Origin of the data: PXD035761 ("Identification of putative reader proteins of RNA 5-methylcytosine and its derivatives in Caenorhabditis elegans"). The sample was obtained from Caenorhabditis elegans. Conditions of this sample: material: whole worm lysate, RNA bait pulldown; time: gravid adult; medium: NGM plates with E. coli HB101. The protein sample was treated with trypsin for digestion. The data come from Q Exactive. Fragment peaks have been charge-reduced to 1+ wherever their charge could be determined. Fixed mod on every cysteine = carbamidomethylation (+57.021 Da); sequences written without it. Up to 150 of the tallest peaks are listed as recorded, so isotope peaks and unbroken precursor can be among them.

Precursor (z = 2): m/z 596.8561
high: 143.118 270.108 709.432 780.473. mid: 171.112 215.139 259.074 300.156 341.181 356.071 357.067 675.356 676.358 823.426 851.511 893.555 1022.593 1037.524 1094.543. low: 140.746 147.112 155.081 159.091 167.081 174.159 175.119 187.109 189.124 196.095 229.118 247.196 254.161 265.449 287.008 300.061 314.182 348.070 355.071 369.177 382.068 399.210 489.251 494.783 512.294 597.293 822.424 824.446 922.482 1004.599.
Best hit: AVEIAPRPVAGL, probability 65%
Precursor neutral mass: 1191.698 Da
Assigned peaks: 189.124 y2; 709.432 y7; 780.473 y8; 893.555 y9; 1022.593 y10; 171.112 b2; 300.156 b3; 1004.599 b10; 143.118 a2; 229.118 internal-VE; 254.161 internal-PR